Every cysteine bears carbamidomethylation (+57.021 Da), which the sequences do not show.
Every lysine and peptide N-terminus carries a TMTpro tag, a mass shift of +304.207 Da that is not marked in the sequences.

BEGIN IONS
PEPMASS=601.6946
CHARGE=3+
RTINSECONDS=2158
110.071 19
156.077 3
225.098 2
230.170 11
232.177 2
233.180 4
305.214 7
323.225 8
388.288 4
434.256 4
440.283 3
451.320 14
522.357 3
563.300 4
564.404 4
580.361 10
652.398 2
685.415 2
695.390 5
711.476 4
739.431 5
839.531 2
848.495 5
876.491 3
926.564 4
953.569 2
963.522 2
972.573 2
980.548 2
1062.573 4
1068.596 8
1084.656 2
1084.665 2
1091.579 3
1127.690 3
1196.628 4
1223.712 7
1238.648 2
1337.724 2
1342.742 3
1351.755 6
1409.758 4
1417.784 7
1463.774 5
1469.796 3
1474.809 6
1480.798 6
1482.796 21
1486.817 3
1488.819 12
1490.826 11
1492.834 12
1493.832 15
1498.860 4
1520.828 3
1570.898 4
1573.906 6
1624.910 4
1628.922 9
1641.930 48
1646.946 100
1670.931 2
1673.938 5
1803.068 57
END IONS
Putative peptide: EEIKDEK, probability 90%
Mods: only the fixed ones | Mass error: +0.7 ppm | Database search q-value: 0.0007 | Protein's organism: Rattus norvegicus | Order not fixed by the main ion series: none
Assigned peaks: tag ion at 305.214, b1 at 434.256, y1 at 451.320, b2 at 563.300, y2 at 580.361, y6++ at 685.415, y3 at 695.390, y4 at 1127.690, b5 at 1223.712, parent at 1803.068

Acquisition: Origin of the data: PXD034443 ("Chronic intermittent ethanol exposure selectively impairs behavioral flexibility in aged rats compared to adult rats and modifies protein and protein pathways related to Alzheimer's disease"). This one is from Rattus norvegicus. Sample conditions: material: hippocampus; time: young adult (8 weeks old at start); tmt mix: ethanol gavage and water gavage rats; fraction: 19. Proteins were digested with trypsin. The measurements were made on Q Exactive HF.